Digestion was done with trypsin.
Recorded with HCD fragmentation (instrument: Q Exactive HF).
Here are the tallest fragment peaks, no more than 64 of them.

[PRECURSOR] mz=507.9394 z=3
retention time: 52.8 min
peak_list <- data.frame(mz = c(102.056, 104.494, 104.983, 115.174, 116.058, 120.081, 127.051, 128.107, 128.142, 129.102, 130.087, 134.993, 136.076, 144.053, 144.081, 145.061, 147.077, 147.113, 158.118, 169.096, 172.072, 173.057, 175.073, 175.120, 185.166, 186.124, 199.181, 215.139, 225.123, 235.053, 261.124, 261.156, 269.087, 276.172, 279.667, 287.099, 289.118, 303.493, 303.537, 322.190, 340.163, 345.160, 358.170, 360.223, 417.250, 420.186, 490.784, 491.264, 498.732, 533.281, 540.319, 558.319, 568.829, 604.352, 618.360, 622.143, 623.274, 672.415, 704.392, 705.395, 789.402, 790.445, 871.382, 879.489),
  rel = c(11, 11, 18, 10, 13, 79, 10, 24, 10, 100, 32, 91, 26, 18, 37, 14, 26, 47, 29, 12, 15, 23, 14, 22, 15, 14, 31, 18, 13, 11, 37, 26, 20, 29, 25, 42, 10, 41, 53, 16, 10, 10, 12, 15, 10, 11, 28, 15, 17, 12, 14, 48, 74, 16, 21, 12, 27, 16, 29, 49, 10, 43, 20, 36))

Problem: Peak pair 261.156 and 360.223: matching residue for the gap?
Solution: A gap of 99.067 fits valine (V), residue mass 99.068.

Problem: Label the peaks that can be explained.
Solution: 147.113 -> y1 | 261.156 -> y3 | 360.223 -> y4 | 558.319 -> y6 | 279.667 -> y6(2+) | 705.395 -> y7 | 417.250 -> y8(2+) | 490.784 -> y9(2+) | 540.319 -> y10(2+) | 568.829 -> y11(2+) | 618.360 -> y12(2+) | 173.057 -> b2 | 287.099 -> b3 | 129.102 -> y1-H2O | 130.087 -> y1-NH3 | 186.124 -> y2-H2O | 269.087 -> b3-H2O | 145.061 -> a2 | 120.081 -> imm. F

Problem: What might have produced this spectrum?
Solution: DGNVGVFKFPTVGGK [0.99]